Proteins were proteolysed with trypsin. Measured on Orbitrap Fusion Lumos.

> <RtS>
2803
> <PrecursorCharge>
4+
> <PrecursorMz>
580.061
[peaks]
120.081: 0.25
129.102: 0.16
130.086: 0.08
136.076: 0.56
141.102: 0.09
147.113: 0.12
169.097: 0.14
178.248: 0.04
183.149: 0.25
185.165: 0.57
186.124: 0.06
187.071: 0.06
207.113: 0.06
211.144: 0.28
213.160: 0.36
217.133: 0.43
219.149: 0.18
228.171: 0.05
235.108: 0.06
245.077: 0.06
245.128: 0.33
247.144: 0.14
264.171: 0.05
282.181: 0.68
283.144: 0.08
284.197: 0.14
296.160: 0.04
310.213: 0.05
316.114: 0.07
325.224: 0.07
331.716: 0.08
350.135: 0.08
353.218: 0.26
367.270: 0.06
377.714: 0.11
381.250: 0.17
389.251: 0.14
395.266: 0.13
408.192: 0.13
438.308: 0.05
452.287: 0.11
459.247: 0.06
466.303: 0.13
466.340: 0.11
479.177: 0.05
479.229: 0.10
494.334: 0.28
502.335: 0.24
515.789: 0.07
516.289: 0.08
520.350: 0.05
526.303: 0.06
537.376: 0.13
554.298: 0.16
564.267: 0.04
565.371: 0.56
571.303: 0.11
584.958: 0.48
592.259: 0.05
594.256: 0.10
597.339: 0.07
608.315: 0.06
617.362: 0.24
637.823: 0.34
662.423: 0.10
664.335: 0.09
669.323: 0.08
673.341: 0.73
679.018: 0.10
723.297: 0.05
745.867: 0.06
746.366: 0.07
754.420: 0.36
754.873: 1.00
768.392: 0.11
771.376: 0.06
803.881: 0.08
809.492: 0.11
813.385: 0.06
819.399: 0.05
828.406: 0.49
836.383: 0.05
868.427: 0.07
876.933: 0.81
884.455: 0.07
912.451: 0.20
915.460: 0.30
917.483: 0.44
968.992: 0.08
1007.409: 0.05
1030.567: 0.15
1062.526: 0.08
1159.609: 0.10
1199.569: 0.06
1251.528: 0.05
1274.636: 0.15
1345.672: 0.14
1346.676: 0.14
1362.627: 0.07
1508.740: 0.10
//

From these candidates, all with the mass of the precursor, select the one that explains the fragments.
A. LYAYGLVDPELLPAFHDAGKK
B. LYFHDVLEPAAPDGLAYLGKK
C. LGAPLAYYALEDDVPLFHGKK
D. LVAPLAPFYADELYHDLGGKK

Chosen: D (LVAPLAPFYADELYHDLGGKK).

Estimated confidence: secure, 99%
Peaks accounted for: 754.873 y13++ | 876.933 y15++ | 673.341 y12++ | 282.181 internal APL | 185.165 a2 | 136.076 immonium Y | 565.371 b6 | 828.406 y14++ | 584.958 y15+++ | 917.483 y8 | 217.133 internal PF-CO | 213.160 b2 | 754.420 y7 | 637.823 y11++ | 245.128 internal PF | 494.334 b5 | 211.144 internal PL | 353.218 internal APLA | 183.149 internal PL-CO | 120.081 immonium F | 617.362 y6 | 502.335 y5 | 912.451 y16++ | 381.250 b4 | 129.102 y1-H2O | 1030.567 y9 | 1274.636 y11 | 1346.676 y12 13C | 389.251 y4 | 1345.672 y12 | 284.197 b3 | 169.097 internal AP | 408.192 internal PFY | 537.376 a6 | 147.113 y1 | 466.340 a5 | 377.714 y7++ | 809.492 b8 | 571.303 y10-H2O++ | 594.256 internal PFYAD | 1508.740 y13 | 479.229 internal APFY | 1159.609 y10 | 662.423 b7 | 141.102 internal AP-CO | 664.335 y12-H2O++ | 350.135 internal YAD | 968.992 y17++ | 516.289 y9++ 13C | 130.086 y1-NH3 | 515.789 y9++ | 316.114 internal ADE | 868.427 y15-NH3++ | 746.366 y13-NH3++ | 245.077 internal DE | 235.108 internal YA | 187.071 internal AD | 459.247 y8++ | 186.124 internal GK | 745.867 y13-H2O++ | 207.113 internal YA-CO | 526.303 internal PLAPF | 723.297 internal PFYADE | 819.399 y14-H2O++ | 479.177 internal YADE